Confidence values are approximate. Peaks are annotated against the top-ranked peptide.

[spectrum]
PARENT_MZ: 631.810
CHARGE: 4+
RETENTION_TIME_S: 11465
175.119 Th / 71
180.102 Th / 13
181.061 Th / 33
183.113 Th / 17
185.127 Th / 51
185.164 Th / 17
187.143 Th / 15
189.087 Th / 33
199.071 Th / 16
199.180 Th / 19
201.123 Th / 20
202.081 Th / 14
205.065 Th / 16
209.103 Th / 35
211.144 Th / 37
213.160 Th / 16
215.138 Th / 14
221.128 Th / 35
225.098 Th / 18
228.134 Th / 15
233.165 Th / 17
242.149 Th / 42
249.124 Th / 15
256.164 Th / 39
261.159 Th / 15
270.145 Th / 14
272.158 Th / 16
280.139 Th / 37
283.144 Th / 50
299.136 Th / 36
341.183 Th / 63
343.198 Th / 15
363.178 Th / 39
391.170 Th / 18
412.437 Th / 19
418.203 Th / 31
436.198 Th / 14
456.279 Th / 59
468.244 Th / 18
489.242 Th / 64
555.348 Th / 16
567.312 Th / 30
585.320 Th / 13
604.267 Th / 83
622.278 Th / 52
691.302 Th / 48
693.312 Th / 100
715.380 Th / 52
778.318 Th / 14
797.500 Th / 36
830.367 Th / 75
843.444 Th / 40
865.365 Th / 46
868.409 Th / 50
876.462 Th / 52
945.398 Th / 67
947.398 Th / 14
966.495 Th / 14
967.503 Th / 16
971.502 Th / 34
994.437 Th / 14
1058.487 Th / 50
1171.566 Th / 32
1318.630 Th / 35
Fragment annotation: [(175.119, "y(1) +R"), (436.198, "y(3) +TC[Carbamidomethyl]"), (622.278, "y(4) +W"), (693.312, "y(5) +A"), (830.367, "y(6) +H"), (945.398, "y(7) +D"), (1058.487, "y(8) +I"), (1171.566, "y(9) +L"), (1318.630, "y(10) +F"), (604.267, "y(4)-18"), (199.071, "b(2)-18"), (189.087, "a(2)"), (280.139, "int(AAH)"), (299.136, "int(PNS)")]
Best match: ESGLQAAHPNSIFLIDHAWTC[Carbamidomethyl]R selected as M+1
Confidence: highly likely
Modifications: carbamidomethylation on C21
Calculated monoisotopic mass: 2522.2125 Da
Share of listed intensity explained: 33%
Cleavages seen: 9 of 21
Source protein: Tubulin--tyrosine ligase-like protein 12 (TTLL12, Q14166)
Protein positions: 106-127
Taxon: Homo sapiens
Precursor neutral mass: 2523.211 Da (M+1 peak)
Residues the ladder does not order: E1-I12, T20-C21

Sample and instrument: The biological source of the sample is Homo sapiens. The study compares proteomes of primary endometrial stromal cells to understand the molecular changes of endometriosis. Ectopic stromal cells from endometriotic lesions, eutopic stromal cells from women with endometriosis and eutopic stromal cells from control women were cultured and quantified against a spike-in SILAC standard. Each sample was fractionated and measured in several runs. The sample: material: eutopic endometrial stromal cells; method: SILAC spike-in standard, Q Exactive LC-MS/MS. Peptides were generated by digestion with trypsin. The fragments were produced by HCD.